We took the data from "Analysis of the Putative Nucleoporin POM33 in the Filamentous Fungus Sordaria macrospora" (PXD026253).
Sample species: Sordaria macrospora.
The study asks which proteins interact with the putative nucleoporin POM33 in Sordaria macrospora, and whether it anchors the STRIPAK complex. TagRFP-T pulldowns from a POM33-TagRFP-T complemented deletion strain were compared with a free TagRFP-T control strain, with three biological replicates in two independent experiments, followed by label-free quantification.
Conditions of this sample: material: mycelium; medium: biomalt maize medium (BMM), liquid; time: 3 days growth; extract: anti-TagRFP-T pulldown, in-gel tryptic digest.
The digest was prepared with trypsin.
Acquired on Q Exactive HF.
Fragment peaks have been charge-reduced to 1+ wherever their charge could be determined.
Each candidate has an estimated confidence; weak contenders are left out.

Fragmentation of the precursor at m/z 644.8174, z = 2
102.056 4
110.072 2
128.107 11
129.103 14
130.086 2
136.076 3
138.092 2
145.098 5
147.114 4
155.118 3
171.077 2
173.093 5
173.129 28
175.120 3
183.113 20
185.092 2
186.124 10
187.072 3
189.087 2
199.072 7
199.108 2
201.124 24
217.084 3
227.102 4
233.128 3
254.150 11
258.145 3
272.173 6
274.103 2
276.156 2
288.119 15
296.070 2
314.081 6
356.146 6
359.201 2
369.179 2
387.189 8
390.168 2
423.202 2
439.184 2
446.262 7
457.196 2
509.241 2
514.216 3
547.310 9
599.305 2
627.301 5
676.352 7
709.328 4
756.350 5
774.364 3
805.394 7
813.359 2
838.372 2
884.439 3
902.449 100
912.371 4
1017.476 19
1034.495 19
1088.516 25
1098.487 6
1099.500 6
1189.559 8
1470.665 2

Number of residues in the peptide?
12 residues.

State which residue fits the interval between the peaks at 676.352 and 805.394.
The separation is 129.042, consistent with glutamate (E) at residue mass 129.043.

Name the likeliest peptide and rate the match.
VTADPEETGIEK (99%)

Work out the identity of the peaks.
147.114 [y1 +K], 276.156 [y2 +E], 446.262 [y4 +GI], 547.310 [y5 +T], 676.352 [y6 +E], 805.394 [y7 +E], 902.449 [y8 +P], 1017.476 [y9 +D], 509.241 [y9++], 1088.516 [y10 +A], 1189.559 [y11 +T], 201.124 [b2 +VT], 387.189 [b4 +AD], 129.103 [y1-H2O], 130.086 [y1-NH3], 258.145 [y2-H2O], 884.439 [y8-H2O], 183.113 [b2-H2O], 254.150 [b3-H2O], 369.179 [b4-H2O], 173.129 [a2], 145.098 [TA-CO internal], 173.093 [TA internal], 187.072 [AD internal], 199.108 [PE-CO internal], 227.102 [PE internal], 288.119 [TAD internal], 356.146 [PEE internal], 457.196 [PEET internal], 514.216 [PEETG internal], 627.301 [PEETGI internal], 102.056 [imm. E]

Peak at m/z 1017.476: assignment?
What appears at m/z 1017.476 is y9, namely the last 9 residues (DPEETGIEK), charge 1+.